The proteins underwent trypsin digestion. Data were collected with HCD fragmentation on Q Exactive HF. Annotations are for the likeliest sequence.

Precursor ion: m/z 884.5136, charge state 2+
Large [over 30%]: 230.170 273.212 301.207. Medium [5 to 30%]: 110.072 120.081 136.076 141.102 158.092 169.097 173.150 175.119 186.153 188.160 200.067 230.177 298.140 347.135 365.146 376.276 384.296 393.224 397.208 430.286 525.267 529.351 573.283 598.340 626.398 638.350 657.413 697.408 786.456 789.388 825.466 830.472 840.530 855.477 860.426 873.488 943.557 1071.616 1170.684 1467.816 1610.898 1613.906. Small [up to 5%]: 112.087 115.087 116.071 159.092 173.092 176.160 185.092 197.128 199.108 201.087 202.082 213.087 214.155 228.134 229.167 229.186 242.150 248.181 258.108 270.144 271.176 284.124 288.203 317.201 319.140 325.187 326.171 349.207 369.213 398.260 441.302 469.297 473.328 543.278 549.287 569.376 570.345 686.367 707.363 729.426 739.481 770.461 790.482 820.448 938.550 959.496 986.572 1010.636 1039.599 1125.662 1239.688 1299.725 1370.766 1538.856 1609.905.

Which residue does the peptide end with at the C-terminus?
Arginine [R].

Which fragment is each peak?
- 175.12: y1 +R
- 288.20: y2 +L
- 529.35: y4 +QL
- 729.43: y6 +AE
- 830.47: y7 +T
- 943.56: y8 +I
- 1071.62: y9 +Q
- 1170.68: y10 +V
- 1299.73: y11 +E
- 1370.77: y12 +A
- 1467.82: y13 +P
- 301.21: b1 +(+229.16)-A
- 398.26: b2 +P
- 469.30: b3 +A
- 598.34: b4 +E
- 697.41: b5 +V
- 825.47: b6 +Q
- 938.55: b7 +I
- 1039.60: b8 +T
- 1239.69: b10 +AE
- 158.09: y1-NH3
- 271.18: y2-NH3
- 273.21: a1
- 441.30: a3
- 570.35: a4
- 298.14: internal PAE
- 397.21: internal PAEV
- 525.27: internal PAEVQ
- 638.35: internal PAEVQI
- 112.09: immonium R-NH3
- 230.17: intact tag

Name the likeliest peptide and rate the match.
{"(+229.16)-APAEVQITAEQLLR": "firm, 99%"}

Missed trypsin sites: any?
No missed cleavages.